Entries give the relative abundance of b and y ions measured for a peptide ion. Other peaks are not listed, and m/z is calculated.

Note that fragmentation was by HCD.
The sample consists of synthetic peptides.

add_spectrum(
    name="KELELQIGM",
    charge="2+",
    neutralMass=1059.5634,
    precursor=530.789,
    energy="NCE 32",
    mz=[150.058, 207.080, 258.145, 307.181, 320.164, 371.229, 448.222, 500.271, 613.356, 741.414, 854.498, 911.520],
    intensity=[919, 859, 60, 50, 150, 120, 40, 290, 440, 999, 370, 180],
    ion=["y1", "y2", "b2", "b5++", "y3", "b3", "y4", "b4", "b5", "b6", "b7", "b8"]
)

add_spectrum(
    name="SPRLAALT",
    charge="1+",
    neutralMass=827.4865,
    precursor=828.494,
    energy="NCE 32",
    mz=[341.193, 454.277, 525.314, 596.352, 644.409, 709.436, 741.462],
    intensity=[390, 160, 90, 390, 519, 999, 170],
    ion=["b3", "b4", "b5", "b6", "y6", "b7", "y7"]
)

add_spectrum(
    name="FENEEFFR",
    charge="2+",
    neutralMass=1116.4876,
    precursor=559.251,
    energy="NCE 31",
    mz=[175.119, 277.118, 322.187, 391.161, 469.256, 520.204, 598.298, 727.341, 841.384, 970.427],
    intensity=[170, 260, 110, 20, 200, 20, 230, 180, 999, 290],
    ion=["y1", "b2", "y2", "b3", "y3", "b4", "y4", "y5", "y6", "y7"]
)